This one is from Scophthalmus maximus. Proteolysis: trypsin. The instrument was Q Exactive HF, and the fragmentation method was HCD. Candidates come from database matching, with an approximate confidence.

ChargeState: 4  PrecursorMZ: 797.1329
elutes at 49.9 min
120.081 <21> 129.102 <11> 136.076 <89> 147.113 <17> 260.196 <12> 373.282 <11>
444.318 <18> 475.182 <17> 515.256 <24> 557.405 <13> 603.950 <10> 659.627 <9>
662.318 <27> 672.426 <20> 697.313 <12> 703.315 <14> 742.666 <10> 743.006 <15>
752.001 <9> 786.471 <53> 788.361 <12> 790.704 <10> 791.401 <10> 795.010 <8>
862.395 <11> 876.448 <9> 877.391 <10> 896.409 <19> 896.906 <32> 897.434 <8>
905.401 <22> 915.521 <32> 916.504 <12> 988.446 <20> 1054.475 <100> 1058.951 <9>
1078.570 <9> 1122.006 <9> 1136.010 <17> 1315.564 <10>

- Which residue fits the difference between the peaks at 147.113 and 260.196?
  Subtraction gives 113.083, which matches the residue mass of leucine or isoleucine (L/I) (113.084).

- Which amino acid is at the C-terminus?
  The residue is lysine (K).

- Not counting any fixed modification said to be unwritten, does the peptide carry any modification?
  Yes, list cyclisation to pyroglutamate on the N-terminus.

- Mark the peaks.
  y1 147.113; y2 260.196; y3 373.282; y4 444.318; y5 557.405; y6 672.426; y7 786.471; y8 915.521; y9 1078.570; y20(3+) 790.704; b4 475.182; b13(2+) 788.361; b15(2+) 905.401; b15(3+) 603.950; b18(2+) 1054.475; b18(3+) 703.315; b19(2+) 1136.010; y1-H2O 129.102; b15-H2O(2+) 896.409; b15-NH3(2+) 896.906; b17-H2O(2+) 988.446; imm F 120.081; imm Y 136.076

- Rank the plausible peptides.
  [Gln->pyro-Glu]-QTFDIVEHHNHPHFSPSNYENDIALIK (prob. 99%)

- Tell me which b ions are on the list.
  b4, b13, b15, b18 and b19.